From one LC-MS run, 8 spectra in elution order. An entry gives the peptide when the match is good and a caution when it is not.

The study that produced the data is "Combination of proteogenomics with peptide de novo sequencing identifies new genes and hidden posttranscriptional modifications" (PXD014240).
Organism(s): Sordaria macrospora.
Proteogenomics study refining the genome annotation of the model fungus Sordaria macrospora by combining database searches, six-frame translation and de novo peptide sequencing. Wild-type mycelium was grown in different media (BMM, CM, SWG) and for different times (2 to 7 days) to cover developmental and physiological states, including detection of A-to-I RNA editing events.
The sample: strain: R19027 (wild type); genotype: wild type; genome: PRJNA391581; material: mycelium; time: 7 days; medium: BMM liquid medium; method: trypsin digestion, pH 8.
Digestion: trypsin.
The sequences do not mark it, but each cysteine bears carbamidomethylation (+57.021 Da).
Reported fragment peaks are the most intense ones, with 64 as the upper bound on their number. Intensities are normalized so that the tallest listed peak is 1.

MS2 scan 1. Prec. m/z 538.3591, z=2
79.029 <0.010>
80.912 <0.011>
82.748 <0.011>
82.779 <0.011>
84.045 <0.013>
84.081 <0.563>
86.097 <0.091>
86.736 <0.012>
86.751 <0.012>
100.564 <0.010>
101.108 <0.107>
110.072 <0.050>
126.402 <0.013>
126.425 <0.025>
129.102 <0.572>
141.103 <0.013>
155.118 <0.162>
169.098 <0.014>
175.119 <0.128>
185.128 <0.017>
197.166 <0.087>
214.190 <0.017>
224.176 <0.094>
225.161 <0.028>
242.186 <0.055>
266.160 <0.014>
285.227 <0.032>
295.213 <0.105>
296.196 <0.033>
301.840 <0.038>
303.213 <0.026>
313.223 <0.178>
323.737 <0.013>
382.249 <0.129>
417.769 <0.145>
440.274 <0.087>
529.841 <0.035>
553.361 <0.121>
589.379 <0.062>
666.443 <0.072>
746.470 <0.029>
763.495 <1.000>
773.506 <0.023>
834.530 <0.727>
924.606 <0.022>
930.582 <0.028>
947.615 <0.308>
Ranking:
1) KLAPLLHKR [confident, 99%]
Annotation:
y6 763.495
y7 834.530
Imm-K-17 84.081
y8 947.615
b3 313.223
y7^2 417.769
y6^2 382.249
y1 175.119
y4 553.361
a1 101.108
b3-18 295.213
b2-18 224.176
Imm-L/I 86.097
y3 440.274
y5 666.443
PLLHK internal 589.379
b2 242.186
Imm-H 110.072
p-17^2 529.841
b3-17 296.196
a3 285.227
y6-17 746.470
y8-17 930.582
b2-17 225.161
y2 303.213
b7 773.506
LA internal 185.128
a2 214.190
AP internal 169.098
HK internal 266.160
AP-28 internal 141.103

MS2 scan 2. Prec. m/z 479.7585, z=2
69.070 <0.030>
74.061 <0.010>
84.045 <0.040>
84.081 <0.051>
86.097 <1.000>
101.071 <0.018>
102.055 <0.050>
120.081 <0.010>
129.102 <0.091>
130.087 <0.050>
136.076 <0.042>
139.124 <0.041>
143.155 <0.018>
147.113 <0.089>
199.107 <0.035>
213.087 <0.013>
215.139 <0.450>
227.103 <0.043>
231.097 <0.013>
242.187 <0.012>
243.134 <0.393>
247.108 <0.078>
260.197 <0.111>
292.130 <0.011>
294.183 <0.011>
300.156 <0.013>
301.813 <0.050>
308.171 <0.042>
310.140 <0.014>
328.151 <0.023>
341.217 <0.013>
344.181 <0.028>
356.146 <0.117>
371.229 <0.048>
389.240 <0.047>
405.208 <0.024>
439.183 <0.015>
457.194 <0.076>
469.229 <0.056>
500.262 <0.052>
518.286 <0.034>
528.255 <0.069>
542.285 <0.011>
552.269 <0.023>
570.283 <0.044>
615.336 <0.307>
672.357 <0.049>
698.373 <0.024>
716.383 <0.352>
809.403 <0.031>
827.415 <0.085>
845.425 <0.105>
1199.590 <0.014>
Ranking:
1) IETPEELK [confident, 99%]
Annotation:
Imm-L/I 86.097
a2 215.139
b2 243.134
y6 716.383
y5 615.336
PEE internal 356.146
y2 260.197
y7 845.425
y1-18 129.102
y1 147.113
y7-18 827.415
ETPE internal 457.194
PEEL internal 469.229
Imm-K-17 84.081
Imm-E 102.055
y1-17 130.087
y3-18 371.229
y3 389.240
b5 570.283
PE internal 227.103
y5^2 308.171
Imm-E-18 84.045
TP internal 199.107
y4 518.286
b3 344.181
y6-18 698.373
b5-18 552.269
ETP internal 328.151
ETP-18 internal 310.140
ET-18 internal 213.087
ET internal 231.097
y2-18 242.187
a5 542.285
Imm-T 74.061

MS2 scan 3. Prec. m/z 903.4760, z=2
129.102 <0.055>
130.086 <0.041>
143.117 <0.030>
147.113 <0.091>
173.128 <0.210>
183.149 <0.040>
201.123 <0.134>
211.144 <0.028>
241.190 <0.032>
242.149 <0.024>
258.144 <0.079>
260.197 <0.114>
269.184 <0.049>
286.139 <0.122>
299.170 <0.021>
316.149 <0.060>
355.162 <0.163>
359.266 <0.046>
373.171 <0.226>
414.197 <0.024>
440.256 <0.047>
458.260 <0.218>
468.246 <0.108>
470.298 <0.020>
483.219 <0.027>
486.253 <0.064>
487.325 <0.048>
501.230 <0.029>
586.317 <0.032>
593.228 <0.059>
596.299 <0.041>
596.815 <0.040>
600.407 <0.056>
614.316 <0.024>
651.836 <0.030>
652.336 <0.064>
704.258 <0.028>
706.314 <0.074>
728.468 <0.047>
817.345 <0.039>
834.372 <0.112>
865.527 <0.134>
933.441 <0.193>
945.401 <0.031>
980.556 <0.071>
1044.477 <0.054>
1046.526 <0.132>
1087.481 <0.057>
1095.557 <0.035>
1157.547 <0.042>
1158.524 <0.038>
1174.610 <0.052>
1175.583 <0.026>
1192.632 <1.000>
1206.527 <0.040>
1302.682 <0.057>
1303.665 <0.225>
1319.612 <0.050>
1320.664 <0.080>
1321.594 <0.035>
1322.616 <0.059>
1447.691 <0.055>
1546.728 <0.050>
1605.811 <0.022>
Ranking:
1) SIDGIQPDDHQIQVIK [confident, 99%]
Annotation:
y10 1192.632
b4 373.171
y11-17 1303.665
a5 458.260
a2 173.128
b4-18 355.162
b2 201.123
y7 865.527
IDG internal 286.139
y2 260.197
b5-18 468.246
y1 147.113
PDDHQI internal 706.314
y8 980.556
y11-17^2 652.336
b5 486.253
b3 316.149
PDDHQ internal 593.228
y11-18 1302.682
y5 600.407
b13 1447.691
y1-18 129.102
y10-18 1174.610
b14 1546.728
b12 1319.612
y4 487.325
y6 728.468
y3 359.266
b6-18 596.299
y1-17 130.086
y10^2 596.815
b11 1206.527
a6 586.317
y11-18^2 651.836
y10-17 1175.583
b6 614.316
DGIQ internal 414.197
IQ internal 242.149
y14 1605.811
GIQ internal 299.170
y4-17 470.298

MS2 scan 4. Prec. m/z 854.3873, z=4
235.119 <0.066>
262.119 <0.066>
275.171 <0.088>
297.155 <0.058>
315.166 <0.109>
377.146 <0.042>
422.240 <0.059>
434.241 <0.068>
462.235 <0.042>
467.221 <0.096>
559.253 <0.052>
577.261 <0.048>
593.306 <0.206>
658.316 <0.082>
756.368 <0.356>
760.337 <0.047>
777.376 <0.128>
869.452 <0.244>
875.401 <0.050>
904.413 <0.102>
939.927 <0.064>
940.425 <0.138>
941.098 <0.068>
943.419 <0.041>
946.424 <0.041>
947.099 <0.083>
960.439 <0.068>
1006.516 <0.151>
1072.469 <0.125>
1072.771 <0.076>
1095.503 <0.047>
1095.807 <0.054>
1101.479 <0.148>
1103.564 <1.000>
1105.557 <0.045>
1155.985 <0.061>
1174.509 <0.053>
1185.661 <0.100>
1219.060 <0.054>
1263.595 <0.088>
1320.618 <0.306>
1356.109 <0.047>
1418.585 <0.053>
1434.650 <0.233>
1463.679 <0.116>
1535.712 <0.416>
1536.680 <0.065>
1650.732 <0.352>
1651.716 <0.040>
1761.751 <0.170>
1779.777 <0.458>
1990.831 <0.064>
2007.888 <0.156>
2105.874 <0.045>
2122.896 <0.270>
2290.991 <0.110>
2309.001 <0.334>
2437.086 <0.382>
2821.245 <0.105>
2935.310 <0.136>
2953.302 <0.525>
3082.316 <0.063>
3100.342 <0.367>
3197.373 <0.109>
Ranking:
1) LSNFDQSSVKWDEVEDTNGCPHLYGNFGAK [confident, 99%]
Annotation:
y10 1103.564
y26 2953.302
y16 1779.777
y14 1535.712
y21 2437.086
y27 3100.342
y7 756.368
y15 1650.732
y20 2309.001
y12 1320.618
y19 2122.896
y8 869.452
y13 1434.650
y6 593.306
y16-18 1761.751
y18 2007.888
y9 1006.516
b16^2 940.425
y26-18 2935.310
y20-18 2290.991
b3 315.166
b28 3197.373
y25-17 2821.245
y3 275.171
y11 1263.595
a4 434.241
PH internal 235.119
NF internal 262.119
b13 1536.680
y17^2 939.927
y4 422.240
y6^2 297.155
y21^2 1219.060
b5-18 559.253
b5 577.261
b13-17^2 760.337
y19-17 2105.874
b4 462.235
NFD internal 377.146

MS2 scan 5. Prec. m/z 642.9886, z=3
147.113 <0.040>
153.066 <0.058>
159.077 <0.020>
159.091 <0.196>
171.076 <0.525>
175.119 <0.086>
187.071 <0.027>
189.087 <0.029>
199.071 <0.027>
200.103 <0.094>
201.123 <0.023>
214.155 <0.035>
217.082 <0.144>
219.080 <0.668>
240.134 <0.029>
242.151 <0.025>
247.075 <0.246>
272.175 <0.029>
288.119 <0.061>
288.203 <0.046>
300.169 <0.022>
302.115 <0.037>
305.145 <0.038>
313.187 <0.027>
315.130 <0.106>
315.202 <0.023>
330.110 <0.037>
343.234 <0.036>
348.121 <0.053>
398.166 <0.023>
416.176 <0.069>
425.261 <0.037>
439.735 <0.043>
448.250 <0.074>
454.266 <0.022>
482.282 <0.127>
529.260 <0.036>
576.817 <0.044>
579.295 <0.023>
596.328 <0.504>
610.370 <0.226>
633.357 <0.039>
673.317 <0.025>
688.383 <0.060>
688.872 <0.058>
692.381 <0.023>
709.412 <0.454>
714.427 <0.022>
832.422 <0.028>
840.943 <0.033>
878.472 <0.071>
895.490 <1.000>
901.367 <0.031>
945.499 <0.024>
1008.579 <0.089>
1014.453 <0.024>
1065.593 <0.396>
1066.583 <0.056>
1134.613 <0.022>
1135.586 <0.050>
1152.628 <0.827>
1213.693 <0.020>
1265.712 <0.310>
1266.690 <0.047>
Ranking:
1) DMTDAQLSGIWLNGHIR [confident, 99%]
Annotation:
y7 895.490
y10 1152.628
a2 219.080
y5 596.328
y6 709.412
y9 1065.593
y11 1265.712
b2 247.075
Imm-W 159.091
TD internal 217.082
y4 482.282
DAQ internal 315.130
AQ internal 200.103
y8 1008.579
y1 175.119
y7^2 448.250
y7-17 878.472
TDAQ internal 416.176
TDA internal 288.119
y12-18^2 688.383
y12-17^2 688.872
b3 348.121
y2 288.203
y10^2 576.817
y7-17^2 439.735
y11^2 633.357
b3-18 330.110
y3 425.261
QL-28 internal 214.155
y15^2 840.943
b9-18 901.367
TD-28 internal 189.087
IW-28 internal 272.175
y15-17^2 832.422
DA internal 187.071
AQL internal 313.187
TD-18 internal 199.071
QL internal 242.151
b10-18 1014.453
LS internal 201.123
y5-17 579.295
y6-17 692.381
IW internal 300.169
y10-18 1134.613
DA-28 internal 159.077

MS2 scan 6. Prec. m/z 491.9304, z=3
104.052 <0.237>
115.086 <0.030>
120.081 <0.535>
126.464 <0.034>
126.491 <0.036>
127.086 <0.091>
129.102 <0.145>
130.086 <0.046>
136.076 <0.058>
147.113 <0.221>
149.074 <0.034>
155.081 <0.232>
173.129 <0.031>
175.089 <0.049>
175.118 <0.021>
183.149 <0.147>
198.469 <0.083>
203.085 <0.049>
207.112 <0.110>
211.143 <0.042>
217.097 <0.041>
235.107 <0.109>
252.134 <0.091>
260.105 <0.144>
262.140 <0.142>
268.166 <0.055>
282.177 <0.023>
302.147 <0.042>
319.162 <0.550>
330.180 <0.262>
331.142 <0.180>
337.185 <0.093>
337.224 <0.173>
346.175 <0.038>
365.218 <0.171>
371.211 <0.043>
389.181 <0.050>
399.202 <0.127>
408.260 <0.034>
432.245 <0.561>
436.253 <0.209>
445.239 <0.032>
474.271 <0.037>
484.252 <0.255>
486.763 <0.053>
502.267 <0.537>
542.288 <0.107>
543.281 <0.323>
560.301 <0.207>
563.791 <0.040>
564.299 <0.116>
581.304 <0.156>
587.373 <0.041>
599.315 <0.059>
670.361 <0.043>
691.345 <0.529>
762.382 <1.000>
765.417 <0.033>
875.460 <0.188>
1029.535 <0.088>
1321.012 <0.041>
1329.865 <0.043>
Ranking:
1) FSIPGPLAMQIGDK [confident, 99%]
Annotation:
y7 762.382
y4 432.245
y3 319.162
b5 502.267
Imm-F 120.081
y6 691.345
y5-17 543.281
b3-18 330.180
b5-18 484.252
Imm-M 104.052
PG internal 155.081
y1 147.113
PGPLA internal 436.253
y5 560.301
y8 875.460
AMQ internal 331.142
IPGP internal 365.218
b6-18 581.304
IP-28 internal 183.149
y1-18 129.102
MQ internal 260.105
y2 262.140
a2 207.112
b2 235.107
y5-18 542.288
PGP internal 252.134
PG-28 internal 127.086
y10 1029.535
b6 599.315
IPG internal 268.166
y9^2 486.763
AM-28 internal 175.089
AM internal 203.085
y1-17 130.086
IP internal 211.143
b2-18 217.097
y11^2 563.791
y6^2 346.175
a5 474.271
b8-18 765.417
b4 445.239

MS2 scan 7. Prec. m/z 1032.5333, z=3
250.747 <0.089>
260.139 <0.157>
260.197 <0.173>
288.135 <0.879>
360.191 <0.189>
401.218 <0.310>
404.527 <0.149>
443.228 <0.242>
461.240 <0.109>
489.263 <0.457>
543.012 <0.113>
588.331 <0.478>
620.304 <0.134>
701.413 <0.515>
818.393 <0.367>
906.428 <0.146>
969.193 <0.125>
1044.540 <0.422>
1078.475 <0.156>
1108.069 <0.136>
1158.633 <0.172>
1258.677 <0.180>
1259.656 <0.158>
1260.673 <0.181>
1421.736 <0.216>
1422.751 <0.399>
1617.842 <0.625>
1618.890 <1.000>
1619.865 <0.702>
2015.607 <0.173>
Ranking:
1) TWLPYSSALSSGEVPVYTLEDVLVNDIK [fairly confident, 90%]
Annotation:
b2 288.135
y14 1617.842
y6 701.413
y5 588.331
y4 489.263
y9 1044.540
b3 401.218
y12 1421.736
PVY internal 360.191
y11 1258.677
y2 260.197
a2 260.139
b8 906.428

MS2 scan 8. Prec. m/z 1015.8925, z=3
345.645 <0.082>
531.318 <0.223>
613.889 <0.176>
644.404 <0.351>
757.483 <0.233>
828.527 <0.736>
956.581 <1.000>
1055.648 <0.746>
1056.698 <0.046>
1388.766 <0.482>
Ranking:
1) VSVASISKPDFSPVTAADFAVQALLTAAIR [tentative, 60%]
2) something unlisted [tentative, 40%]
Annotation:
y9 956.581
y10 1055.648
y8 828.527
y13 1388.766
y6 644.404
y7 757.483
y5 531.318